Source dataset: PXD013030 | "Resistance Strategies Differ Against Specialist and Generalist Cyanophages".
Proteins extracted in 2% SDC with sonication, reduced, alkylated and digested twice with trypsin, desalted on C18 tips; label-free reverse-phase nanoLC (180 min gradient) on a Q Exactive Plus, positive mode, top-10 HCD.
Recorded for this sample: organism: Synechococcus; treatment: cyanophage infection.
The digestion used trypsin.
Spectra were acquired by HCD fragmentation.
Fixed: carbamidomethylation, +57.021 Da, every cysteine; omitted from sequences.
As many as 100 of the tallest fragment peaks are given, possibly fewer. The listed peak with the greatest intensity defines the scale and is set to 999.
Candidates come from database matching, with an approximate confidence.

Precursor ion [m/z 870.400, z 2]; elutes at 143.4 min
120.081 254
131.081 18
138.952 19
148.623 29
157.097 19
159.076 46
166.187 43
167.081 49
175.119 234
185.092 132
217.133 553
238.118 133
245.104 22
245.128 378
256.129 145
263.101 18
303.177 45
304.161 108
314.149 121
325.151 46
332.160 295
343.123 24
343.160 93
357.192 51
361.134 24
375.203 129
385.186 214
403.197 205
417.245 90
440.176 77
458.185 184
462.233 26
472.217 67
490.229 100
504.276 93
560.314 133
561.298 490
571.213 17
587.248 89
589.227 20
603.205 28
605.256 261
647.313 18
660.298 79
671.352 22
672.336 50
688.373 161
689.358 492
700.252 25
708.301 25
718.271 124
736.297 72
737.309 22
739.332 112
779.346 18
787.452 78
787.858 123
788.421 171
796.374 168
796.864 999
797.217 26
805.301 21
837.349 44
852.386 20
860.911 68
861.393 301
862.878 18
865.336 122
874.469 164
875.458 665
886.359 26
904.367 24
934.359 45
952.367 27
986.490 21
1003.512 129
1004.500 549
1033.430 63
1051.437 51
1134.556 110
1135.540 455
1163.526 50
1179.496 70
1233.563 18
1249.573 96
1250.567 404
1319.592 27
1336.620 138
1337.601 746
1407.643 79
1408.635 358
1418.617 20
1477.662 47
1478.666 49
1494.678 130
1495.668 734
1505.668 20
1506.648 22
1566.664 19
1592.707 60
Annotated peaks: {"120.08": "imm. F", "131.08": "internal SA-28", "157.10": "internal PS-28", "159.08": "internal SA", "167.08": "internal PS-18", "175.12": "y1", "185.09": "internal PS", "217.13": "a2", "238.12": "internal PSA-18", "245.13": "b2", "256.13": "internal PSA", "304.16": "y2", "314.15": "b3-18", "332.16": "b3", "343.16": "internal PSAS", "361.13": "internal SASD", "375.20": "a4", "385.19": "b4-18", "403.20": "b4", "417.25": "y3", "458.19": "internal PSASD", "462.23": "a5", "472.22": "b5-18", "490.23": "b5", "504.28": "y4", "561.30": "y5", "587.25": "b6-18", "589.23": "internal PSASDM", "605.26": "b6", "660.30": "y12-18^2", "671.35": "y6-18", "672.34": "y6-17", "689.36": "y6", "708.30": "a7", "736.30": "b7", "739.33": "y14-18^2", "787.86": "y15-18^2", "788.42": "y7", "796.86": "y15^2", "837.35": "a8", "861.39": "prec-18^2", "865.34": "b8", "875.46": "y8", "934.36": "b9-18", "952.37": "b9", "986.49": "y9-18", "1004.50": "y9", "1033.43": "b10-18", "1051.44": "b10", "1135.54": "y10", "1179.50": "b11", "1250.57": "y11", "1319.59": "y12-18", "1337.60": "y12", "1408.64": "y13", "1418.62": "b14-18", "1477.66": "y14-18", "1478.67": "y14-18 13C", "1495.67": "y14", "1592.71": "y15"}
Proposed peptides:
* FPSASDMESVQGSIQ(deam)R [0.98]
PTMs: deamidation on Q15 | Chemical formula: C72H114N20O28S | Monoisotopic mass: 1738.7832 Da | Backbone bonds with an ion: 15 of 15 | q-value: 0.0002 | Neutral mass: 1738.785 Da | Stretches of unproven order: none